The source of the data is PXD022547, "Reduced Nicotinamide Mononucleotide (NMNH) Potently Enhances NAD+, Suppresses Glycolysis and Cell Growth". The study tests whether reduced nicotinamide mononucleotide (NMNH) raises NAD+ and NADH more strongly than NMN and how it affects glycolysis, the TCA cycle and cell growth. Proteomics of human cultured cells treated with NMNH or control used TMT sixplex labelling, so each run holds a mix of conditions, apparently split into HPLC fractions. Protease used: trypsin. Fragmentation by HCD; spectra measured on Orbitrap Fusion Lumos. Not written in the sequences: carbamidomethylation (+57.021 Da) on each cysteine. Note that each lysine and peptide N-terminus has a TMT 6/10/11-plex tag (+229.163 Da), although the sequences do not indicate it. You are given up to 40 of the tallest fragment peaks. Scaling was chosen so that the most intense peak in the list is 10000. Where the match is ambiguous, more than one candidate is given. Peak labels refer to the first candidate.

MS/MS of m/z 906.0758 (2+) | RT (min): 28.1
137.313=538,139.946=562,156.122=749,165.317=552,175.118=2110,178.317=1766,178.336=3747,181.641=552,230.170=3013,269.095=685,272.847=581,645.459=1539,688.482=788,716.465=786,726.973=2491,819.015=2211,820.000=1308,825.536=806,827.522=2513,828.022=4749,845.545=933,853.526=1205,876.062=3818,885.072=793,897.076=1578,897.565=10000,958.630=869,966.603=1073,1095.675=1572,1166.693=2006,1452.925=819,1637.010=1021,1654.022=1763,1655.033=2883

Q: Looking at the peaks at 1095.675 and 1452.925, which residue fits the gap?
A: Between the peaks lies a gap of 357.250, matching lysine (K) with a TMT 6/10/11-plex tag, for which the residue mass is 357.258.

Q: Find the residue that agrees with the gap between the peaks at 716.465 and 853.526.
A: The gap comes to 137.061. The residue that fits is histidine (H), residue mass 137.059.

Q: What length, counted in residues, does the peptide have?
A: 9 amino acid residues.

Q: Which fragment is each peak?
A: 175.118 y1 | 645.459 y3 | 845.545 y5 | 958.630 y6 | 1095.675 y7 | 1452.925 y8 | 726.973 y8^2+ | 716.465 b2 | 853.526 b3 | 966.603 b4 | 1166.693 b6 | 1637.010 b8 | 819.015 b8^2+ | 827.522 y5-H2O | 688.482 a2 | 825.536 a3 | 897.076 parent-H2O^2+ | 897.565 parent-NH3^2+ | 230.170 cleaved tag

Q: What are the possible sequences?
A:
1) EKHLAEIKR (prob. 99%)